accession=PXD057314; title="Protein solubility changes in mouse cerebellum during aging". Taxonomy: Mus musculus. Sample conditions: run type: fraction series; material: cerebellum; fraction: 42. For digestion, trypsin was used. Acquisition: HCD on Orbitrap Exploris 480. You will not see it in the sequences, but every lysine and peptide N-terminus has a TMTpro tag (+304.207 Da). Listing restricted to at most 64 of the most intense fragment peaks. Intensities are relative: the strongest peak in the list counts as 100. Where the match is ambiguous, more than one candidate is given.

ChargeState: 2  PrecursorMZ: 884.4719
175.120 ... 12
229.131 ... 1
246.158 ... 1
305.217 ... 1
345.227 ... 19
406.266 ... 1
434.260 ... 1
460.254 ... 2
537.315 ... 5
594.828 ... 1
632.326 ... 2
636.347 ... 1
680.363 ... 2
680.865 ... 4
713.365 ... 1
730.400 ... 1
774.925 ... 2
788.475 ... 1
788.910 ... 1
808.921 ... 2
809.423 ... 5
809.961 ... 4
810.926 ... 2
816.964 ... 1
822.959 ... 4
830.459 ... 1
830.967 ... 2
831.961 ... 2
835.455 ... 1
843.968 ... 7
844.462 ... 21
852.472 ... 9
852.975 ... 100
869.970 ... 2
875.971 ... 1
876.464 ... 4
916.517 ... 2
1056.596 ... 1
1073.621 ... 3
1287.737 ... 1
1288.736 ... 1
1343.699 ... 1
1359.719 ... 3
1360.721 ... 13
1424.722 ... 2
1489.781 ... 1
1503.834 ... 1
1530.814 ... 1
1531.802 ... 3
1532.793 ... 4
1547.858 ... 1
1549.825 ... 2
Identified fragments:
  345.227 y3
  175.120 y1
  852.472 prec-CH4SO^2
  1359.719 b9-CH4SO
  632.326 b3-CH4SO
  460.254 y4
  916.517 y8
  246.158 y2
  406.266 a1
  434.260 b1
  305.217 intact tag
  229.131 y2-NH3
  788.910 b11-NH3^2
Potential peptides:
1) EM[+15.9949]DRETLIDVAR (confidence 99%)
Modified residues: oxidation on M2
Chemical formula: C67[13C]7H127N19[15N]2O26S
Monoisotopic mass: 1766.9157 Da
Mass error: +7.6 ppm
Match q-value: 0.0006
Taxon: Mus musculus
Neutral mass: 1766.929 Da
Order taken from the database: M2-R4, E5-I8